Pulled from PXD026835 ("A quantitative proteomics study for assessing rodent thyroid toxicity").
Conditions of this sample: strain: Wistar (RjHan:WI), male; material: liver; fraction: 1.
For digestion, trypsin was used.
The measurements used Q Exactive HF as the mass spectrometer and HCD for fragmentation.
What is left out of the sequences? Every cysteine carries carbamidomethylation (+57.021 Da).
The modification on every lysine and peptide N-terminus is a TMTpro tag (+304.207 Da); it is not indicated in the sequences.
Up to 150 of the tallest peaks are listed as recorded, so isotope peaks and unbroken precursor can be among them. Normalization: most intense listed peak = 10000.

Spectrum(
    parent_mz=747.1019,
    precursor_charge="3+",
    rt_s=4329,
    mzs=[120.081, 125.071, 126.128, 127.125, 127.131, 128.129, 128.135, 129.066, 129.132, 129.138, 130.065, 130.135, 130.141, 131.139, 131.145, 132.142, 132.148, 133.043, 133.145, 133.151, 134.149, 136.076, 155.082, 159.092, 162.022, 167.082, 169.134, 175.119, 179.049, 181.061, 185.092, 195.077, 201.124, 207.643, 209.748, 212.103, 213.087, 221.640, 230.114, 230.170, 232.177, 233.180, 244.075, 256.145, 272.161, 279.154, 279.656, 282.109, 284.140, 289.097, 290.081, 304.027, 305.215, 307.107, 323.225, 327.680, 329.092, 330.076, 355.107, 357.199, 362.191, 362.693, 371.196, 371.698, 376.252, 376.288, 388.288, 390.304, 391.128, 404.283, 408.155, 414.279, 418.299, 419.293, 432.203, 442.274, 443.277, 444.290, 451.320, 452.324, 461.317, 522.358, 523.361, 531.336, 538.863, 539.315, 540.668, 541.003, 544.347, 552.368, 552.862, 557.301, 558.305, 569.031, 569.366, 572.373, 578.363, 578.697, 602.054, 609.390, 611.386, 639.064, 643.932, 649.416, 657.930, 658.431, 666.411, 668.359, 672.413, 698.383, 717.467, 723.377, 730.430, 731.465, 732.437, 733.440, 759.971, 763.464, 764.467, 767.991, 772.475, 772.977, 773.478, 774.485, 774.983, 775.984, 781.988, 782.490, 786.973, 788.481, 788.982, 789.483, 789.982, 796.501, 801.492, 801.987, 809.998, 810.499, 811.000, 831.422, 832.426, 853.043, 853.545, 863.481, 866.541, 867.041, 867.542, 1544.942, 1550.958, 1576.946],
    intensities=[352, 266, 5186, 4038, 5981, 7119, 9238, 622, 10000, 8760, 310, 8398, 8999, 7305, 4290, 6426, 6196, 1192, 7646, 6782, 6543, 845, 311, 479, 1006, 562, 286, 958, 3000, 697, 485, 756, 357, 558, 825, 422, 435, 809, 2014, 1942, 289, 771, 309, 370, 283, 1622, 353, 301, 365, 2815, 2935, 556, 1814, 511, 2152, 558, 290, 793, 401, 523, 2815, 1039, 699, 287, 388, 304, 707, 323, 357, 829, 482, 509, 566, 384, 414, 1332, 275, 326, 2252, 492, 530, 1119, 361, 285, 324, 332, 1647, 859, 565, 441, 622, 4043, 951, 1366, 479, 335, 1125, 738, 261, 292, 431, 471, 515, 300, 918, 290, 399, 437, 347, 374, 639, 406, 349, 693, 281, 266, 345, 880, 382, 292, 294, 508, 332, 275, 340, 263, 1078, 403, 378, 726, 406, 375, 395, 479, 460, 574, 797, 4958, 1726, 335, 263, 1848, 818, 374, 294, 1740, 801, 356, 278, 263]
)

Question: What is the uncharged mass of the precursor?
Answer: 2238.284 Da, i.e. (m/z − 1.00728) × 3.

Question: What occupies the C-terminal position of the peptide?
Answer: Cysteine, i.e. C.

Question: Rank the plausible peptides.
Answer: RPNKPLFTGLVTQC
Match confidence: 0.99
Not ruled out: nothing close

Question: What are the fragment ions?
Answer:
120.081 immonium F
126.128 reporter
127.125 reporter
127.131 reporter
128.129 reporter
128.135 reporter
129.132 reporter
129.138 reporter
130.135 reporter
130.141 reporter
131.139 reporter
131.145 reporter
132.142 reporter
132.148 reporter
133.043 immonium C(cam)
133.145 reporter
133.151 reporter
134.149 reporter
179.049 y1
272.161 internal TGL
289.097 y2-18
290.081 y2-17
305.215 cleaved tag
307.107 y2
391.128 y3-17
408.155 y3
461.317 b1
544.347 b4-17^2+
552.862 b4^2+
649.416 b6-17^2+
657.930 b6^2+
658.431 b6^2+ 13C
672.413 b3
731.465 b7^2+
772.977 b8-18^2+
773.478 b8-18^2+ 13C
781.988 b8^2+
782.490 b8^2+ 13C
801.492 b9-18^2+
801.987 b9-17^2+
810.499 b9^2+
811.000 b9^2+ 13C
867.041 b10^2+
867.542 b10^2+ 13C

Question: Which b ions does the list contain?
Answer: b1, b3, b4, b6, b7, b8, b9 and b10.

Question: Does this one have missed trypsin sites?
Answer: Missed sites: 0.

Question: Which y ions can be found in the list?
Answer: y1, y2 and y3.